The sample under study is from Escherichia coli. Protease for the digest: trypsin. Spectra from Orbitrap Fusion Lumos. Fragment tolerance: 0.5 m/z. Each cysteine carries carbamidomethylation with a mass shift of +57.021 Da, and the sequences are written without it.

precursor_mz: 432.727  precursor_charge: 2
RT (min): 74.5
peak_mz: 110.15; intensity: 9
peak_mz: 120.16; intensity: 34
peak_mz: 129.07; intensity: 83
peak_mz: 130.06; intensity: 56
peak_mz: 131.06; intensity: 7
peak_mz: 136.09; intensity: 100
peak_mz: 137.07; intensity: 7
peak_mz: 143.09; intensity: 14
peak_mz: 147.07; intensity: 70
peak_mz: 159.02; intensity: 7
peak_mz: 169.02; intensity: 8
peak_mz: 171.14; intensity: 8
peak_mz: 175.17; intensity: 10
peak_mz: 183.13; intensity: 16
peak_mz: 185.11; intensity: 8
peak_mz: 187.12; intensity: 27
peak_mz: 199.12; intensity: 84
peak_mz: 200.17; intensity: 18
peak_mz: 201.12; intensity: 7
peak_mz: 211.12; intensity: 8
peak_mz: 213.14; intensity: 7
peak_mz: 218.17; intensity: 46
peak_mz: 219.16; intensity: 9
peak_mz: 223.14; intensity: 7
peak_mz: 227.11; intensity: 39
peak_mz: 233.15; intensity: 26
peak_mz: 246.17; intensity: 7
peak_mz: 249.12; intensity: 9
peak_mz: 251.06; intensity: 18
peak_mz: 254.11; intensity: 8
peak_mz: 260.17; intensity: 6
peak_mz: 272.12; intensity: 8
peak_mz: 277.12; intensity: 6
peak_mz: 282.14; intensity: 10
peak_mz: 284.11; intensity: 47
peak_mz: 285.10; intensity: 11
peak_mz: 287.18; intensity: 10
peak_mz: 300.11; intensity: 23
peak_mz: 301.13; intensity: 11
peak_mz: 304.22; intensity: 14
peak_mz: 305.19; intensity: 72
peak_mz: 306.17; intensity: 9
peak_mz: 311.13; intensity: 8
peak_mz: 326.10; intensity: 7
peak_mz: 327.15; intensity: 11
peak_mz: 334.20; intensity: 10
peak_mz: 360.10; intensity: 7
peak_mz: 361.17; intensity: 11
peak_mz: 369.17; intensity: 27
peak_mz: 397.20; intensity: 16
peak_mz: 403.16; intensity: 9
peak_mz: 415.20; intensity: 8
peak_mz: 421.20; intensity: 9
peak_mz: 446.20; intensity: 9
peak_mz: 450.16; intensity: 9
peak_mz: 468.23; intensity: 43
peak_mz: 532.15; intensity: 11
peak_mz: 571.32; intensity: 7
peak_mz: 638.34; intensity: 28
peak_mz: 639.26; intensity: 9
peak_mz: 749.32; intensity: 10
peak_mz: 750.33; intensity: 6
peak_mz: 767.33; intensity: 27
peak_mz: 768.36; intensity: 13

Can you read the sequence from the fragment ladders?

A neutral mass of 863.439 Da follows from the precursor at m/z 432.727 with charge 2+.

y series, read from the C-terminus, beginning at water plus a proton (19.018):
y1 147.07: +128.05 = K/Q
y2 218.17: +71.10 = A
y3 305.19: +87.02 = S
y4 468.23: +163.04 = Y
y6 638.34: +170.11 = a gap that could be A + V, or G + L/I
y7 767.33: +128.99 = E
MH+ exceeds the last y ion by 97.12, corresponding to P

Starting from a proton (1.007), the b series reads from the N-terminus:
b2 227.11: +226.10 = a gap that could be E + P, or L/I + L/I
b3 284.11: +57.00 = G
b4 397.20: +113.09 = L/I

With a calculated mass of 863.439 Da, PEGLYSAK is the matched peptide. Caveat: nothing in these steps tells L from I or K from Q.

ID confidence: 0.99
Annotated peaks: 136.09 -> immonium Y; 199.12 -> a2; 129.07 -> y1-H2O; 305.19 -> y3; 147.07 -> y1; 284.11 -> b3; 218.17 -> y2; 468.23 -> y4; 227.11 -> b2; 638.34 -> y6; 767.33 -> y7; 369.17 -> a4; 397.20 -> b4; 768.36 -> y7 M+1; 287.18 -> y3-H2O; 639.26 -> y6 M+1